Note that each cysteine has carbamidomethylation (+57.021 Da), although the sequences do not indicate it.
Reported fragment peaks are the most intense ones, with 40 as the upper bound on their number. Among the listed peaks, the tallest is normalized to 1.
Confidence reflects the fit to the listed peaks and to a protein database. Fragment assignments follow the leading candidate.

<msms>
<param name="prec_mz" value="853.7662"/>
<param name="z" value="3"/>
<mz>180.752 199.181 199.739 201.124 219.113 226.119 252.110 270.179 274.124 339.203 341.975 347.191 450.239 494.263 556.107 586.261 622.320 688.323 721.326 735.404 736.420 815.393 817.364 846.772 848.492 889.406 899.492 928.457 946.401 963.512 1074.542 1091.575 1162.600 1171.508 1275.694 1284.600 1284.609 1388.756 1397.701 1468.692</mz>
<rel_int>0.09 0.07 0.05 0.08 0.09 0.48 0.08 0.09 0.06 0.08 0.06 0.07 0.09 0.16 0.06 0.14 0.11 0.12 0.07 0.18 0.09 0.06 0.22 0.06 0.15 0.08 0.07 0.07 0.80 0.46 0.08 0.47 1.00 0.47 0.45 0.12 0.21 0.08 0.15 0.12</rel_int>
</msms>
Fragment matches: y3 at 347.191; y4 at 494.263; y5 at 622.320; y6 at 735.404; y7 at 848.492; y8 at 963.512; y9 at 1091.575; y10 at 1162.600; y11 at 1275.694; y12 at 1388.756; b3 at 252.110; b7 at 688.323; b8 at 817.364; b9 at 946.401; b11 at 1171.508; b11++ at 586.261; b12 at 1284.600; b13 at 1397.701; y9-NH3 at 1074.542; int(FA) at 219.113; int(PQ) at 226.119; int(PQL) at 339.203
Possible sequences: {"GGHFAAFEEPQLLAQDIIQFAEK": "99%"}
PTMs: none; Chemical formula: C118H175N29O35; Theoretical neutral mass: 2558.2805 Da; Bonds covered: 14 of 22; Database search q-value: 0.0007; Observed mass: 2558.277 Da

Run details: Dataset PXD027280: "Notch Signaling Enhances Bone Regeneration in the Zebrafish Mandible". Organism: Danio rerio. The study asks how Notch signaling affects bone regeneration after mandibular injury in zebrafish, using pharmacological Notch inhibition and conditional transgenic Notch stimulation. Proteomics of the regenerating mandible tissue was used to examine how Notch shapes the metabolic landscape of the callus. Sample conditions: material: regenerating mandible tissue. Cleaved with trypsin. Acquired on Q Exactive HF. Peaks come from MaxQuant's processed lists, in which most multiply charged fragments are given as 1+.